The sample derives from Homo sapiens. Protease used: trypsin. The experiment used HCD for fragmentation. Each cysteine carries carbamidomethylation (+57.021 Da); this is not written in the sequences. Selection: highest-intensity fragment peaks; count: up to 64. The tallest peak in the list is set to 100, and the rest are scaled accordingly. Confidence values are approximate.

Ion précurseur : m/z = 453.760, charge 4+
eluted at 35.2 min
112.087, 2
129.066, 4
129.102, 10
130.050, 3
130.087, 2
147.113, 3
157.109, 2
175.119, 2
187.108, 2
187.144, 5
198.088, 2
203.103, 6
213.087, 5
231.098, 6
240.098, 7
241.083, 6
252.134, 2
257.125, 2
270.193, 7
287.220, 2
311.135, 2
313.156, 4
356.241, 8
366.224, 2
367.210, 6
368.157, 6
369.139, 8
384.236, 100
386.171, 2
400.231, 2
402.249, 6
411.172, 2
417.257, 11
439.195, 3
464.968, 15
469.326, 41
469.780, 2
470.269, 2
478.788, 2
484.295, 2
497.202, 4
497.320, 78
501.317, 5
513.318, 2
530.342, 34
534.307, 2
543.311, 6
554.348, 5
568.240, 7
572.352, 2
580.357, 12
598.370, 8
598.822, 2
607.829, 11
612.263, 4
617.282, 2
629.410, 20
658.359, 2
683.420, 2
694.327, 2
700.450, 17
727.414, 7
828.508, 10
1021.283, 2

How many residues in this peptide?
The peptide is 15 residues long.

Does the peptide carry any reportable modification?
No reportable modification.

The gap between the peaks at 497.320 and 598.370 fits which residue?
Observed difference: 101.050. Matching residue: threonine (T). Residue mass: 101.048.

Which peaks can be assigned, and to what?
[(147.113, "y1"), (417.257, "y3"), (530.342, "y4"), (629.410, "y5"), (700.450, "y6"), (828.508, "y7"), (478.788, "y8^2+"), (543.311, "y9^2+"), (607.829, "y10^2+"), (658.359, "y11^2+"), (270.193, "b2"), (384.236, "b3"), (497.320, "b4"), (598.370, "b5"), (727.414, "b6"), (129.102, "y1-H2O"), (130.087, "y1-NH3"), (400.231, "y3-NH3"), (513.318, "y4-NH3"), (683.420, "y6-NH3"), (470.269, "y8-NH3^2+"), (534.307, "y9-H2O^2+"), (598.822, "y10-H2O^2+"), (366.224, "b3-H2O"), (367.210, "b3-NH3"), (580.357, "b5-H2O"), (356.241, "a3"), (469.326, "a4"), (203.103, "internal TE-CO"), (213.087, "internal TE-H2O"), (231.098, "internal TE"), (257.125, "internal QQ"), (368.157, "internal EQQ-H2O"), (386.171, "internal EQQ"), (112.087, "imm(R-NH3)")]

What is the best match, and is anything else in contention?
RLNITEEQQAVLNRK (probable)

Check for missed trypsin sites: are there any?
2 altogether: after R1 and R14.

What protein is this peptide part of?
Echinoderm microtubule-associated protein-like 1 (EML1, O00423), residues 65 to 79.

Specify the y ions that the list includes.
y1, y3, y4, y5, y6, y7, y8, y9, y10 and y11.